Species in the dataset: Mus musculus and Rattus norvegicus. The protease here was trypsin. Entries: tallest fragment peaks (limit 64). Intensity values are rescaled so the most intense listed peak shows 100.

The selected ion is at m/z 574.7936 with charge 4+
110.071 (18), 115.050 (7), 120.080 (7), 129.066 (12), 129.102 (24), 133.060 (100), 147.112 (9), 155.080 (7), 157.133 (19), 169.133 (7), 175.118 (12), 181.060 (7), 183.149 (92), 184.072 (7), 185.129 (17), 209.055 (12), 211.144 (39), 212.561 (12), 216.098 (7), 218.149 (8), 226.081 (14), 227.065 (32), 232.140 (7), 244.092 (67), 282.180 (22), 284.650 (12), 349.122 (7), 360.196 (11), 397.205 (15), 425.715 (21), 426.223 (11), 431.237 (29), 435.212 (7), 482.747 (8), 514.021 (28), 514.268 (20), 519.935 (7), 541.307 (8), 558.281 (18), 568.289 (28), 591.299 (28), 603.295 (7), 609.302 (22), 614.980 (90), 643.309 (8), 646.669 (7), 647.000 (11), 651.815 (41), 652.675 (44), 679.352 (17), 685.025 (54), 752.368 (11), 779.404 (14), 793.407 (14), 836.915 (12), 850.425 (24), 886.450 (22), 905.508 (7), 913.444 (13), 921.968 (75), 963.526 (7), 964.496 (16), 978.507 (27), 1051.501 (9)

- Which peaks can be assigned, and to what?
  175.118  y1
232.140  y2
360.196  y3
431.237  y4
568.289  y5
284.650  y5++
793.407  y7
397.205  y7++
850.425  y8
425.715  y8++
1051.501  y10
603.295  y12++
651.815  y13++
779.404  y15++
519.935  y15+++
836.915  y16++
558.281  y16+++
886.450  y17++
591.299  y17+++
921.968  y18++
614.980  y18+++
978.507  y19++
652.675  y19+++
685.025  y20+++
514.021  y20++++
244.092  b2
643.309  y13-NH3++
913.444  y18-NH3++
226.081  b2-H2O
227.065  b2-NH3
216.098  a2
155.080  PG internal
157.133  LA-CO internal
183.149  PL-CO internal
185.129  LA internal
211.144  PL internal
282.180  PLA internal
110.071  imm H
426.223  y8++ 13C
514.268  y20++++ 13C

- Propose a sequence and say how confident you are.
  DQPLAVDRVPGPSNGPQHAQGR (confident)